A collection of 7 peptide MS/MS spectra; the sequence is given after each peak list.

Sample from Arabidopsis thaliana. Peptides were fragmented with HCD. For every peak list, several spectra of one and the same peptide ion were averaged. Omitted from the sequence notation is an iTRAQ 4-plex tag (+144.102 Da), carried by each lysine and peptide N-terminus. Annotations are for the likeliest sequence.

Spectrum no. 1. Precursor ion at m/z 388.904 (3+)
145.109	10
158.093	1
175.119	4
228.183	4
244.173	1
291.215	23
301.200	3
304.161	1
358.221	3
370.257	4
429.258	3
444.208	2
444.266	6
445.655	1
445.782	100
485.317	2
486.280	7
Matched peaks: 291.215 y1 | 485.317 y3 | 358.221 b2 | 429.258 b3 | 486.280 b4 | 370.257 y2-H2O | 145.109 intact tag
Interpretation: VNAGPPPPK
Estimated confidence: high, 99%
Modifications: only the fixed ones
Elemental formula: C48[13C]6H89N13[15N]2O13

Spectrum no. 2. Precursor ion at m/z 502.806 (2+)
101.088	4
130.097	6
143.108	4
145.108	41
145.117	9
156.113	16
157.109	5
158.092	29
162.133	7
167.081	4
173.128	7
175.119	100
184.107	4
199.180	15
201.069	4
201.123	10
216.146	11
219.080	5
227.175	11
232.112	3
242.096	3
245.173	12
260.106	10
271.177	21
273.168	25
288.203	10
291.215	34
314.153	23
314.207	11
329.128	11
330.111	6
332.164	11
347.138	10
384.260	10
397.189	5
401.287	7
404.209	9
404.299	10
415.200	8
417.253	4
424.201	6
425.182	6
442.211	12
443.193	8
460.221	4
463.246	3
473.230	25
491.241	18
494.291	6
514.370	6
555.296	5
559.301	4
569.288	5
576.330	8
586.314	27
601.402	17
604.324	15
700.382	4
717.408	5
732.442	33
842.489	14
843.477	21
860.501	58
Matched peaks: 175.119 y1 | 288.203 y2 | 401.287 y3 | 514.370 y4 | 601.402 y5 | 732.442 y6 | 273.168 b1 | 404.209 b2 | 491.241 b3 | 604.324 b4 | 717.408 b5 | 157.109 y1-H2O | 158.092 y1-NH3 | 271.177 y2-NH3 | 384.260 y3-NH3 | 473.230 b3-H2O | 586.314 b4-H2O | 700.382 b5-NH3 | 245.173 a1 | 463.246 a3 | 576.330 a4 | 494.291 parent-NH3^2+ | 173.128 internal-SL-CO | 199.180 internal-LL-CO | 201.069 internal-MS-H2O | 201.123 internal-SL | 219.080 internal-MS | 227.175 internal-LL | 314.153 internal-MSL-H2O | 314.207 internal-SLL | 332.164 internal-MSL | 145.108 intact tag
Interpretation: QMSLLLR
Estimated confidence: high, 99%
Modifications: only the fixed ones
Elemental formula: C41[13C]3H81N12[15N]O11S

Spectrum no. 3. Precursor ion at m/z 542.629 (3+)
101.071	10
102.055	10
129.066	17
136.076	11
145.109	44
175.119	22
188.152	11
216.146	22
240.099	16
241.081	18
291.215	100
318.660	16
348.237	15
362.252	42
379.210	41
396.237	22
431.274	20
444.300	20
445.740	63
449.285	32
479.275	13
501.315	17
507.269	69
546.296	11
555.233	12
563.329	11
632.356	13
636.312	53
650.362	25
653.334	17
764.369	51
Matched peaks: 291.215 y1 | 362.252 y2 | 449.285 y3 | 563.329 y4 | 650.362 y5 | 216.146 b1 | 379.210 b2 | 507.269 b3 | 636.312 b4 | 764.369 b5 | 431.274 y3-H2O | 546.296 y4-NH3 | 632.356 y5-H2O | 188.152 a1 | 479.275 a3 | 101.071 Q immonium | 102.055 E immonium | 136.076 Y immonium | 145.109 intact tag
Interpretation: AYQEQVLSNSAK
Estimated confidence: high, 99%
Modifications: only the fixed ones
Elemental formula: C65[13C]6H116N18[15N]2O23

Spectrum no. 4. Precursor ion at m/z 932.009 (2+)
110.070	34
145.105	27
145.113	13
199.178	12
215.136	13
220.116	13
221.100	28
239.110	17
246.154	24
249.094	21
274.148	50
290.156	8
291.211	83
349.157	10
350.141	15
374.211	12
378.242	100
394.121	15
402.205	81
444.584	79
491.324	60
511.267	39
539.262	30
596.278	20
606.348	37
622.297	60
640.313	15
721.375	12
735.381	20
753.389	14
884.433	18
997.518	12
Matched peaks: 291.211 y1 | 378.242 y2 | 491.324 y3 | 606.348 y4 | 721.375 y5 | 884.433 y6 | 997.518 y7 | 274.148 b1 | 402.205 b2 | 539.262 b3 | 640.313 b4 | 753.389 b5 | 622.297 b4-H2O | 735.381 b5-H2O | 246.154 a1 | 374.211 a2 | 511.267 a3 | 215.136 internal-TL | 221.100 internal-HT-H2O | 239.110 internal-HT | 394.121 internal-YDD | 110.070 H immonium | 145.105 intact tag
Interpretation: EQHTLIIYDDLSK
Estimated confidence: high, 99%
Modifications: only the fixed ones
Elemental formula: C78[13C]6H135N19[15N]2O26

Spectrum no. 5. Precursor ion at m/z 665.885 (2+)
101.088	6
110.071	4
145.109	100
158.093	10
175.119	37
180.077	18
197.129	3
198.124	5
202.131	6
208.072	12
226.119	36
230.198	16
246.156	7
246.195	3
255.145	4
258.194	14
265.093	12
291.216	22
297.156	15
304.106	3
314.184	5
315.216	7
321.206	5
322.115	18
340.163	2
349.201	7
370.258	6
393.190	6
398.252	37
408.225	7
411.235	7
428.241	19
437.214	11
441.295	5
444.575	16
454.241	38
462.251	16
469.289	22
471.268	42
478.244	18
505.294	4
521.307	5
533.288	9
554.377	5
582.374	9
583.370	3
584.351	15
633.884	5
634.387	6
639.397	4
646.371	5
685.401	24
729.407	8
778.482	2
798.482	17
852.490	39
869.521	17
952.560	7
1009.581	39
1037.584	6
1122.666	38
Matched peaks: 175.119 y1 | 246.156 y2 | 471.268 y4 | 584.351 y5 | 685.401 y6 | 798.482 y7 | 869.521 y8 | 258.194 b1 | 315.216 b2 | 462.251 b3 | 533.288 b4 | 646.371 b5 | 158.093 y1-NH3 | 454.241 y4-NH3 | 852.490 y8-NH3 | 952.560 y9-CH4SO | 1009.581 y10-CH4SO | 398.252 b3-CH4SO | 469.289 b4-CH4SO | 582.374 b5-CH4SO | 729.407 b6-H2O | 230.198 a1 | 505.294 a4 | 633.884 parent-CH4SO^2+ | 297.156 internal-PQA | 145.109 intact tag | 583.370 b5-CH4SO iso1 | 634.387 parent-CH4SO^2+ iso1
Interpretation: LGM(ox)ALTIPQAR
Estimated confidence: high, 99%
Modifications: oxidation on M3
Elemental formula: C55[13C]3H103N16[15N]O16S

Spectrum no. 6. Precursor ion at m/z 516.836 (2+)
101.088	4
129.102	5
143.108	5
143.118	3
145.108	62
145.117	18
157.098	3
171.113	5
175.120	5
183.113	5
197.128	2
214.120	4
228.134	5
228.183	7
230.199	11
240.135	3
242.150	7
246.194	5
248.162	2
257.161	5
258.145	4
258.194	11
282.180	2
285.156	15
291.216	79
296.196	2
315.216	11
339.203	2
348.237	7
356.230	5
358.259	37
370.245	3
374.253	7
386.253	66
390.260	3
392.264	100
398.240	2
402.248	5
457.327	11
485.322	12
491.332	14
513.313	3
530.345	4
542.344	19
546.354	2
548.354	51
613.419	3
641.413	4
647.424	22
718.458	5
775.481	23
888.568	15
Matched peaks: 291.216 y1 | 392.264 y2 | 491.332 y3 | 548.354 y4 | 647.424 y5 | 718.458 y6 | 775.481 y7 | 258.194 b1 | 315.216 b2 | 386.253 b3 | 485.322 b4 | 542.344 b5 | 641.413 b6 | 374.253 y2-H2O | 530.345 y4-H2O | 230.199 a1 | 358.259 a3 | 457.327 a4 | 613.419 a6 | 129.102 internal-VG-CO | 143.118 internal-AV-CO | 157.098 internal-VG | 171.113 internal-AV | 228.134 internal-GAV | 240.135 internal-GVT-H2O | 258.145 internal-GVT | 285.156 internal-GAVG | 145.108 intact tag
Interpretation: IGAVGVTK
Estimated confidence: high, 99%
Modifications: only the fixed ones
Elemental formula: C41[13C]6H85N11[15N]2O12

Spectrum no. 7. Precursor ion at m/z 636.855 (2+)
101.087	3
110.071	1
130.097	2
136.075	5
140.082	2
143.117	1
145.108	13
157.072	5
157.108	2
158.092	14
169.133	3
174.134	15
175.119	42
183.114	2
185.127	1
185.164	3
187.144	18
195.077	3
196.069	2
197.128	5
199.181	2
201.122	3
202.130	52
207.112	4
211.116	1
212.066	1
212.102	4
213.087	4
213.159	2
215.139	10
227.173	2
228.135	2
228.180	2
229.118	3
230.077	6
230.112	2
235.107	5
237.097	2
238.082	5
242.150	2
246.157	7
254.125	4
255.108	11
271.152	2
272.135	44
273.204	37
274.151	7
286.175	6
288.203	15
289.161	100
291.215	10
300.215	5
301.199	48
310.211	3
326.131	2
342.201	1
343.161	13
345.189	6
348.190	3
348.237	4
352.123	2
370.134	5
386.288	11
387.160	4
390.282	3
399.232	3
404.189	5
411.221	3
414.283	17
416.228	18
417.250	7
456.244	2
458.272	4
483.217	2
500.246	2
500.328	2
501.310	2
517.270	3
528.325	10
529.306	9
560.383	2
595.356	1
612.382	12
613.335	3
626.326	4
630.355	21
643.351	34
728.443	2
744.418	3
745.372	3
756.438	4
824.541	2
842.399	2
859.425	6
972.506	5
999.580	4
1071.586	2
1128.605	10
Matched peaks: 175.119 y1 | 289.161 y2 | 404.189 y3 | 517.270 y4 | 630.355 y5 | 859.425 y7 | 972.506 y8 | 1071.586 y9 | 202.130 b1 | 301.199 b2 | 414.283 b3 | 528.325 b4 | 643.351 b5 | 756.438 b6 | 157.108 y1-H2O | 158.092 y1-NH3 | 271.152 y2-H2O | 272.135 y2-NH3 | 387.160 y3-NH3 | 500.246 y4-NH3 | 613.335 y5-NH3 | 842.399 y7-NH3 | 626.326 b5-NH3 | 174.134 a1 | 273.204 a2 | 386.288 a3 | 500.328 a4 | 728.443 a6 | 185.164 internal-VL-CO | 199.181 internal-LL-CO | 201.122 internal-DL-CO | 213.159 internal-VL | 227.173 internal-LL | 228.135 internal-LN | 229.118 internal-DL | 230.077 internal-ND | 342.201 internal-DLL | 343.161 internal-LND | 456.244 internal-LNDL | 145.108 intact tag
Interpretation: GVLNDLLDNR
Estimated confidence: high, 99%
Modifications: only the fixed ones
Elemental formula: C51[13C]3H93N16[15N]O18